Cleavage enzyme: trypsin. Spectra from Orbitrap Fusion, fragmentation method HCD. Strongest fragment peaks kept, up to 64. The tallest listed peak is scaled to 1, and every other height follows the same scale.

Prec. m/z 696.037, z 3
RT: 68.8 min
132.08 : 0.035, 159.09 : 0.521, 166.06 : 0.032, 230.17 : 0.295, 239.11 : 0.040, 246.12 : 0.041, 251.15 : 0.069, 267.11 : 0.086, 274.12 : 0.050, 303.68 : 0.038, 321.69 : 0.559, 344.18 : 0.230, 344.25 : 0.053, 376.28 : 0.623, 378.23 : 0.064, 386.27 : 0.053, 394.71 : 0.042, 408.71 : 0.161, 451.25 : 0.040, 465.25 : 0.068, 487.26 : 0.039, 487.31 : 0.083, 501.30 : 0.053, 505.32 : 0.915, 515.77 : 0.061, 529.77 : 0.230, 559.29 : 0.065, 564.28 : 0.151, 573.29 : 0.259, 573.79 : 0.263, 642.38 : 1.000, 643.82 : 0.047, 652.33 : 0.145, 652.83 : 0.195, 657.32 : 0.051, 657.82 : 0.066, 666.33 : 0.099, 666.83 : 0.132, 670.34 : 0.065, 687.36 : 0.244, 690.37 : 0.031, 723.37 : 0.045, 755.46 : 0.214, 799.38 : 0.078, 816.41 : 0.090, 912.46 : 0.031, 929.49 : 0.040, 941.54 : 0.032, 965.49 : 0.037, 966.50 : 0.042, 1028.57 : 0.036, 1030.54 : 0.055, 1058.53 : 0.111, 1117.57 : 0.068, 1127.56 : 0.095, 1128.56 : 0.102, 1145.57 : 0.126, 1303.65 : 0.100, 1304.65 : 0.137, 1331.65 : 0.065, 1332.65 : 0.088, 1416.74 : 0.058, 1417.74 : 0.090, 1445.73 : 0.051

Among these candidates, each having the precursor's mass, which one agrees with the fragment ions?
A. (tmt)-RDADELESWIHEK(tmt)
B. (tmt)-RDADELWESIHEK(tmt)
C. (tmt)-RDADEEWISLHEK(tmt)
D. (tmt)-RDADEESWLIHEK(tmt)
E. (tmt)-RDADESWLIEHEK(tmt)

A: (tmt)-RDADELESWIHEK(tmt).

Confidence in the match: high, 99%
Fragment annotation:
ion	m/z
y1	376.28
y2	505.32
y3	642.38
y3²⁺	321.69
y4	755.46
y4²⁺	378.23
y5	941.54
y6	1028.57
b1	386.27
b2	501.30
b2²⁺	251.15
b4	687.36
b4²⁺	344.18
b5	816.41
b5²⁺	408.71
b6	929.49
b6²⁺	465.25
b7	1058.53
b7²⁺	529.77
b8	1145.57
b8²⁺	573.29
b9	1331.65
b9²⁺	666.33
y2-H2O	487.31
b4-NH3	670.34
b5-NH3	799.38
b6-NH3	912.46
b8-H2O	1127.56
b8-H2O²⁺	564.28
b9-H2O²⁺	657.32
a7	1030.54
a8	1117.57
a9	1303.65
prec-NH3³⁺	690.37
int HE-CO	239.11
int SW-CO	246.12
int HE	267.11
int SW	274.12
Imm-W	159.09
intact tag	230.17
b8²⁺ M+1	573.79
b9-H2O²⁺ M+1	657.82
b9²⁺ M+1	666.83
b8-H2O M+1	1128.56
a9 M+1	1304.65
b9 M+1	1332.65